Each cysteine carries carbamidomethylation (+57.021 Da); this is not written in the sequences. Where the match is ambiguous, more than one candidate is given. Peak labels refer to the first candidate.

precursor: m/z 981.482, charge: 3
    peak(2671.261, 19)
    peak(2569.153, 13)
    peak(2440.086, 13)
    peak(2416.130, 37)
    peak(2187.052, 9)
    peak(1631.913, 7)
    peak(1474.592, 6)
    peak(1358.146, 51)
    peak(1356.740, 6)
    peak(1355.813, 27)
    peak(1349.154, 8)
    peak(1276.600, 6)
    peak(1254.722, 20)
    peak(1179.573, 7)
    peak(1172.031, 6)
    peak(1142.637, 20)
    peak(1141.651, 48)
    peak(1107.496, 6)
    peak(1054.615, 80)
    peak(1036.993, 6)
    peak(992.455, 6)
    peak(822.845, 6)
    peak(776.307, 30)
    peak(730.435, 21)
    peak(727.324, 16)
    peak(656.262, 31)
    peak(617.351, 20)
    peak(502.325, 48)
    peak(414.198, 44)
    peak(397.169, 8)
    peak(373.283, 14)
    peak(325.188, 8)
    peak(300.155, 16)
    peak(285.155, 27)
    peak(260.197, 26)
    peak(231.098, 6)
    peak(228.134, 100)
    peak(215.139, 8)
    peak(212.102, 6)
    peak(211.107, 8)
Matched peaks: {"b2-NH3": 211.107, "int PN": 212.102, "int IT": 215.139, "b2": 228.134, "int TE": 231.098, "y2": 260.197, "b3": 285.155, "int IGE": 300.155, "int PNL": 325.188, "y3": 373.283, "b4-NH3": 397.169, "b4": 414.198, "y4": 502.325, "y5": 617.351, "y6": 730.435, "y17-H2O^2+": 992.455, "y18^2+": 1036.993, "y9": 1054.615, "y10": 1141.651, "y11": 1254.722, "y24-H2O^2+": 1349.154, "y24^2+": 1358.146, "b13": 1474.592, "y14": 1631.913, "y21": 2416.130}
Likeliest peptide: NIGEITELAGCDYLTISPNLLDELLK plus a calcium ion in place of two protons (+37.947 Da), site not determined 90%
Species: Verticillium dahliae | Measured neutral mass: 2941.424 Da

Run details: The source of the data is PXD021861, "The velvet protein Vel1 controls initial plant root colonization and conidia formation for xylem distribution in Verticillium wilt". In terms of species, the sample is from Verticillium dahliae JR2. Conditions of this sample: strain: JR2; material: mycelium; medium: potato dextrose medium; time: 72 h growth; extract: GFP-Trap affinity pull-down. enzyme=trypsin. Instrument of acquisition: Q Exactive HF. Fragments with a clear isotope pattern were recalculated as singly charged ions.